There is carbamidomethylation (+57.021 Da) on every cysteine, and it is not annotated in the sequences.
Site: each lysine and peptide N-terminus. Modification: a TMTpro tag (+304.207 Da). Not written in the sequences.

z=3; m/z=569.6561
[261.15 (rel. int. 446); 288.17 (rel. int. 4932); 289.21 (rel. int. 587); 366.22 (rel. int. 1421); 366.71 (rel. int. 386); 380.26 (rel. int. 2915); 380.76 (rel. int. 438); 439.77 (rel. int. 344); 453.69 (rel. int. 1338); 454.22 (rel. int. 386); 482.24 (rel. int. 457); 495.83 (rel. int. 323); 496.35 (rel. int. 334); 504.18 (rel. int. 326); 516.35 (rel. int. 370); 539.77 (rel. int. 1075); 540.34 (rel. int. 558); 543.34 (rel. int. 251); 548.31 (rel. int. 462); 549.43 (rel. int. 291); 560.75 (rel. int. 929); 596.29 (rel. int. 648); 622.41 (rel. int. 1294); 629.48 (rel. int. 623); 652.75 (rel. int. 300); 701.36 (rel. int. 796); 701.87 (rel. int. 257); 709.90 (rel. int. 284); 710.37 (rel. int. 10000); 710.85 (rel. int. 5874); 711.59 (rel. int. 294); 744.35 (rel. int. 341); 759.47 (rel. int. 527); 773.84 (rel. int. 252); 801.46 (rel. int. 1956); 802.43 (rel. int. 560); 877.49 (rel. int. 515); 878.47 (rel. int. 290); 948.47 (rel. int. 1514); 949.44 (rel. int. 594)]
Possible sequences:
1. IFGHFGDLLDLR (confidence 99%)
Modified residues: only the fixed ones; Calculated mass: 1705.9476 Da; Share of listed intensity explained: 65%; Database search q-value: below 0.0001; Protein: Putative cytochrome P450 hydroxylase (KY5_0292c, A0A291Q0P5); Species: Streptomyces formicae; Precursor neutral mass: 1705.946 Da; Order not shown by the fragments: I1-G3, L9-D10, L11-R12
Assignments:
288.17 y2+
516.35 y4+
629.48 y5+
744.35 y6+
801.46 y7+
948.47 y8+
543.34 y9++
622.41 b3+
759.47 b4+
380.26 b4++
453.69 b5++
482.24 b6++
539.77 b7++
596.29 b8++
710.37 b10++
802.43 y7+ isotope
949.44 y8+ isotope

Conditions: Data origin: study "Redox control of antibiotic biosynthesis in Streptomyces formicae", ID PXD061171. The sample was taken from Streptomyces formicae. The sample: material: whole-cell biomass; medium: SFM agar; time: 5 days growth. The proteins had been digested by trypsin. Instrument = Orbitrap Eclipse; fragmentation = CID. Fragment tolerance: 0.5 m/z.